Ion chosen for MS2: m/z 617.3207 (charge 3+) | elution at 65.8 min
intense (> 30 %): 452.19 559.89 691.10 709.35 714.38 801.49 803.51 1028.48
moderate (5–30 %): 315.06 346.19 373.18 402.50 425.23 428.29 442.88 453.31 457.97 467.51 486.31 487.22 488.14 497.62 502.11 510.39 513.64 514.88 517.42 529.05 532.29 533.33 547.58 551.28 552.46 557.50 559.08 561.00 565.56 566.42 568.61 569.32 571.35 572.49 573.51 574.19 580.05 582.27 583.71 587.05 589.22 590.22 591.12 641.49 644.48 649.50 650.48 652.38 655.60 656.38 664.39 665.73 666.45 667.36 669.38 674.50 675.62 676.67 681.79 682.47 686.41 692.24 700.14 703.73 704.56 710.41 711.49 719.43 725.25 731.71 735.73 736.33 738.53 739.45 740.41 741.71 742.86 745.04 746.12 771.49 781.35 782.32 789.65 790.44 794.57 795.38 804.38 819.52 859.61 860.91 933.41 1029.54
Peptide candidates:
1) LLDC(cam)VLGQEIGTVYNR (prob. 99%)
Modifications: carbamidomethylation on C4; Elemental formula: C80H132N22O26S; Monoisotopic mass: 1848.9404 Da; Backbone bonds with an ion: 7 of 15; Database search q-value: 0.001; Order taken from the database: L1-L6, Q8-E9, Y14-R16
What each peak is: y3 = 452.19, y3 iso1 = 453.31, b9++ = 514.88, y4 = 551.28, y10-H2O++ = 559.89, b10++ = 571.35, b12-H2O++ = 641.49, y5 = 652.38, b13-H2O++ = 691.10, b13++ = 700.14, y6 = 709.35, y6 iso1 = 710.41, b6 = 714.38, b7 = 771.49, y14-H2O++ = 803.51, b9 = 1028.48, b9 iso1 = 1029.54

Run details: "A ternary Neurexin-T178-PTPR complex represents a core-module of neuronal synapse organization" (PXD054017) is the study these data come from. The study covers Mus musculus and Rattus norvegicus. Sample conditions: material: brain membrane fraction; genotype: NRX3 knockout; treatment: affinity purification with anti-NRX3; method: Orbitrap Elite, CID top10. Digestion was done with trypsin. Fragmentation: CID. The fragment scans are low resolution (about ±0.5 m/z).